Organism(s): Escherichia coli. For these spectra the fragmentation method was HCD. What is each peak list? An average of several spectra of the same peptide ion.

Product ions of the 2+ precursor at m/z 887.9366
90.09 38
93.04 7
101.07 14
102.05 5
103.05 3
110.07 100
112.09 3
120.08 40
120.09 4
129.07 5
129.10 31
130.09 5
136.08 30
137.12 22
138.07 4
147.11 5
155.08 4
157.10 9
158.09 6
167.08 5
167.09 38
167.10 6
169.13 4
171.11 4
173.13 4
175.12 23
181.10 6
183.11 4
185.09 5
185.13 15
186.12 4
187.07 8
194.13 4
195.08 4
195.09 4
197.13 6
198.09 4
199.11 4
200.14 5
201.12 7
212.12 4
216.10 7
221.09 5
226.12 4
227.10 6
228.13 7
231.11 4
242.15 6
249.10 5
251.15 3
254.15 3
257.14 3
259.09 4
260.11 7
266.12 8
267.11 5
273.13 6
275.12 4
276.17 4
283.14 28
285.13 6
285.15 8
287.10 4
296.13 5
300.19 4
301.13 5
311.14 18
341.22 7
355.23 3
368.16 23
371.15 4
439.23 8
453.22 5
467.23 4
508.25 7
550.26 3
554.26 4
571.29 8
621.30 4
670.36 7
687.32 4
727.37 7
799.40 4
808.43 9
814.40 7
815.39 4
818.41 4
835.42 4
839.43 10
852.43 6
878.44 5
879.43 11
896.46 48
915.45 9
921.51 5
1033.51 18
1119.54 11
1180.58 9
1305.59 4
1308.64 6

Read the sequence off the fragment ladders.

Precursor m/z 887.9366, charge 2+, neutral mass 1773.859 Da.

y series, read from the C-terminus, beginning at water plus a proton (19.018):
y1 175.12: +156.10 = R
y 571.29: +396.17 = a stretch that the mass alone does not identify
y 670.36: +99.07 = V
y 799.40: +129.04 = E
y 896.46: +97.06 = P
y 1033.51: +137.05 = H
y 1180.58: +147.07 = F
y 1308.64: +128.06 = Q
Mass difference, last y ion to MH+: 466.23 = a stretch that the mass alone does not identify

b fragments, read from the N-terminus, starting with one proton (1.007):
b2 311.14: +310.13 = a mass that would fit F + Y
b3 368.16: +57.02 = G
b4 467.23: +99.07 = V

Putting the steps together: (310.13 Da)GVQFHPEV(396.17 Da)R. This is not a full sequence.

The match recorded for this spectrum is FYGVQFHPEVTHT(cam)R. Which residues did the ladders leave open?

FY accounts for the 310.13 gap (calc. 310.132).
THT(cam) accounts for the 396.17 gap (calc. 396.176).
Calculated mass 1773.859 Da; observed 1773.859 Da.

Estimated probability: 99%
Ion assignments: [(175.12, "y(1)"), (571.29, "y(4)"), (670.36, "y(5)"), (799.40, "y(6)"), (896.46, "y(7)"), (1033.51, "y(8)"), (1180.58, "y(9)"), (1308.64, "y(10)"), (814.40, "y(13)²⁺"), (311.14, "b(2)"), (368.16, "b(3)"), (467.23, "b(4)"), (158.09, "y(1)-NH3"), (453.22, "y(3)-NH3"), (554.26, "y(4)-NH3"), (878.44, "y(7)-H2O"), (508.25, "y(8)-H2O²⁺"), (283.14, "a(2)"), (439.23, "a(4)"), (129.10, "internal GV-CO"), (157.10, "internal GV"), (173.13, "internal VT-CO"), (183.11, "internal VT-H2O"), (199.11, "internal PE-CO"), (200.14, "internal VQ-CO"), (201.12, "internal VT"), (221.09, "internal YG"), (227.10, "internal PE"), (228.13, "internal VQ"), (257.14, "internal FH-CO"), (285.13, "internal FH"), (285.15, "internal GVQ"), (296.13, "internal HT(cam)"), (101.07, "immonium Q"), (102.05, "immonium E"), (110.07, "immonium H"), (112.09, "immonium R-NH3"), (120.08, "immonium F"), (136.08, "immonium Y")]